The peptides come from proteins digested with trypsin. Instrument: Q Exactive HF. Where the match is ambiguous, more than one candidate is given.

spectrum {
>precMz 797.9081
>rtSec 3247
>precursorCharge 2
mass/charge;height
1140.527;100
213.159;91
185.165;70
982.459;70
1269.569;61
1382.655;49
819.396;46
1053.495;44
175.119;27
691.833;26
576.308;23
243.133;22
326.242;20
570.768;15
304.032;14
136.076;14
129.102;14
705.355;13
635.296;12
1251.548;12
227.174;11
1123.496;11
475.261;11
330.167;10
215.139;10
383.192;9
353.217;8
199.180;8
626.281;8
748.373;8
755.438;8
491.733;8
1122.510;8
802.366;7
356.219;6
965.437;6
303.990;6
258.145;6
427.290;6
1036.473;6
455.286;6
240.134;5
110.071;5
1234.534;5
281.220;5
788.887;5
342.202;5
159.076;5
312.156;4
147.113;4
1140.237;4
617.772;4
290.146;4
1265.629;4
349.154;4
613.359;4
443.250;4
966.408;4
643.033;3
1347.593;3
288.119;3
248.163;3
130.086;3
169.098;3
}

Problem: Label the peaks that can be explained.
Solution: 175.12 [y1 +R], 290.15 [y2 +D], 475.26 [y4 +GK], 576.31 [y5 +T], 705.36 [y6 +E], 819.40 [y7 +N], 982.46 [y8 +Y], 491.73 [y8^2], 1053.50 [y9 +A], 1140.53 [y10 +S], 570.77 [y10^2], 1269.57 [y11 +E], 1382.66 [y12 +L], 691.83 [y12^2], 748.37 [y13^2 +L], 213.16 [b2 +VL], 326.24 [b3 +L], 455.29 [b4 +E], 613.36 [b6 +SA], 802.37 [y7-17], 965.44 [y8-17], 1036.47 [y9-17], 1122.51 [y10-18], 1123.50 [y10-17], 1251.55 [y11-18], 626.28 [y11-18^2], 185.17 [a2], 427.29 [a4], 159.08 [int SA], 199.18 [int LL-28], 215.14 [int LE-28], 227.17 [int LL], 243.13 [int LE], 288.12 [int ESA], 312.16 [int LES-18], 330.17 [int LES], 356.22 [int LLE], 443.25 [int LLES], 136.08 [imm. Y]

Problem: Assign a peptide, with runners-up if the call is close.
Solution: VLLESAYNETGKDR
Conf.: 99%